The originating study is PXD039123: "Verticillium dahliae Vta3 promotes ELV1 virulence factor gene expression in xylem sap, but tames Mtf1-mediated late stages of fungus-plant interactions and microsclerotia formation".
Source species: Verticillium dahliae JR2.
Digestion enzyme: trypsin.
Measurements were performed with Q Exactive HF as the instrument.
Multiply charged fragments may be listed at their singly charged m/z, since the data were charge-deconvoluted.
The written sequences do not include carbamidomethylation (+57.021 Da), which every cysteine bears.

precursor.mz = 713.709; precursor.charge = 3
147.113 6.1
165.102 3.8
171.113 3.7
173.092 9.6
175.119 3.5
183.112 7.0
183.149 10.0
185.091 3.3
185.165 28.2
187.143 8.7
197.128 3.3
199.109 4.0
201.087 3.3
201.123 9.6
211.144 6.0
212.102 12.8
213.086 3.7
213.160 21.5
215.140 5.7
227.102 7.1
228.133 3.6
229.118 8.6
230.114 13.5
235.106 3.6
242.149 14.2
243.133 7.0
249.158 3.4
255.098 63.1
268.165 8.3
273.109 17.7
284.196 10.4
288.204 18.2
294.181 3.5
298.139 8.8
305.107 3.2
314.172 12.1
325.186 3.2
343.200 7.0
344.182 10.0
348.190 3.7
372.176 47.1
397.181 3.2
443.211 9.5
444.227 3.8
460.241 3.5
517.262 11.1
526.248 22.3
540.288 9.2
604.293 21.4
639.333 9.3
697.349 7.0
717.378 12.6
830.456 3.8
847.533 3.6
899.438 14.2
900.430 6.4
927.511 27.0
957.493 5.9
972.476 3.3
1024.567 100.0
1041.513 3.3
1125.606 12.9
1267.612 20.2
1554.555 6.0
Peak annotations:
y10	1024.567
b2-H2O	255.098
b3	372.176
y9	927.511
b5-H2O	526.248
y6	604.293
b2	273.109
int IQ	242.149
int QT	230.114
y11	1125.606
int QT-H2O	212.102
y7	717.378
y5	517.262
int PL-CO	183.149
a3	344.182
y3-H2O²⁺	173.092
int LS	201.123
b4	443.211
b6-H2O	639.333
int TI-CO	187.143
int EV	229.118
int LS-H2O	183.112
int TIQ	343.200
y1	147.113
int PL	211.144
int TI	215.140
int TP	199.109
y8	830.456
int VA	171.113
y4	460.241
int TI-H2O	197.128
int PS	185.091
int TIQ-H2O	325.186
Rank 1: (+42.01)-TEVATIQTQTPPLLSGPSEK
P(correct): 0.99
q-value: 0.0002
Protein match: NEDD8-activating enzyme E1 regulatory subunit (BJF96_g2467, A0A2J8FHM7)
Location: 2-21
Taxon: Verticillium dahliae
Observed mass: 2138.105 Da